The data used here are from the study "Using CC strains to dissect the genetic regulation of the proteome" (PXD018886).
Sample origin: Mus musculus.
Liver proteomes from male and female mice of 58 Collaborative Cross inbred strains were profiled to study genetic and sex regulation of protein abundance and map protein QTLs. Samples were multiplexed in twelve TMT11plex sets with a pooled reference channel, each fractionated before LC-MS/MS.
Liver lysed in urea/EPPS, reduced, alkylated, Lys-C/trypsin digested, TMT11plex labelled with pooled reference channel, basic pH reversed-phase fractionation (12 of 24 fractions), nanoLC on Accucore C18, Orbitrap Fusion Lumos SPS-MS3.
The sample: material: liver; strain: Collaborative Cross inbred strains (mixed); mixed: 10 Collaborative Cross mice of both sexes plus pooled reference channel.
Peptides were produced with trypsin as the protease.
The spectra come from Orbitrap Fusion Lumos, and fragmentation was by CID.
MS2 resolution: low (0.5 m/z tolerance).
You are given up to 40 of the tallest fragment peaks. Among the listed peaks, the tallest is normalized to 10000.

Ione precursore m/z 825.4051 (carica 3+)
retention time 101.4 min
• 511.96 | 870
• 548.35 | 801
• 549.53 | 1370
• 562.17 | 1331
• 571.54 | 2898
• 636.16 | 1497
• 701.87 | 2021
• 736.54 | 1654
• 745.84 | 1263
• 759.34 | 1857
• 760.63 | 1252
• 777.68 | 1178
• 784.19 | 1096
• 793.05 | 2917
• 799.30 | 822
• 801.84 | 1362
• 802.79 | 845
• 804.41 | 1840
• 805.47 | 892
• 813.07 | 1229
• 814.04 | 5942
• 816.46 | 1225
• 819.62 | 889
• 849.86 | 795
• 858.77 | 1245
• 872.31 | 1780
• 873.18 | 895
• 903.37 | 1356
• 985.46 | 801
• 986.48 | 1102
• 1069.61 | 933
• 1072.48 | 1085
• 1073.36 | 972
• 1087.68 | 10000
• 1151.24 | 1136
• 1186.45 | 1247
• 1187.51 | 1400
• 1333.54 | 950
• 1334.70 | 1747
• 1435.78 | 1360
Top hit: (tmt)-IEENTSHTFNSLLC(cam)NFYR (90%)
Modifications: a TMT 6/10/11-plex tag on the N-terminus and carbamidomethylation on C14 | Theoretical neutral mass: 2473.1899 Da | Error: +1.4 ppm | Protein match: Alpha-ketoglutarate-dependent dioxygenase alkB homolog 3 (Alkbh3, Q8K1E6) | Protein positions: 165-182 | Organism: Mus musculus | Measured neutral mass: 2473.193 Da | Residues the ladder does not order: I1-T5, H7-T8, C14-R18
What each peak is:
• 511.96 | 870 ?
• 548.35 | 801 ?
• 549.53 | 1370 ?
• 562.17 | 1331 ?
• 571.54 | 2898 ?
• 636.16 | 1497 ?
• 701.87 | 2021 b10 2+
• 736.54 | 1654 ?
• 745.84 | 1263 b11 2+
• 759.34 | 1857 y5
• 760.63 | 1252 ?
• 777.68 | 1178 ?
• 784.19 | 1096 ?
• 793.05 | 2917 b12-H2O 2+
• 799.30 | 822 b5-NH3
• 801.84 | 1362 b12 2+
• 802.79 | 845 ?
• 804.41 | 1840 ?
• 805.47 | 892 ?
• 813.07 | 1229 ?
• 814.04 | 5942 ?
• 816.46 | 1225 b5
• 819.62 | 889 precursor-H2O 3+
• 849.86 | 795 ?
• 858.77 | 1245 b13 2+
• 872.31 | 1780 y6
• 873.18 | 895 y6 isotope
• 903.37 | 1356 b6
• 985.46 | 801 y7
• 986.48 | 1102 b15-H2O 2+
• 1069.61 | 933 ?
• 1072.48 | 1085 y8
• 1073.36 | 972 ?
• 1087.68 | 10000 ?
• 1151.24 | 1136 ?
• 1186.45 | 1247 y9
• 1187.51 | 1400 ?
• 1333.54 | 950 y10
• 1334.70 | 1747 ?
• 1435.78 | 1360 ?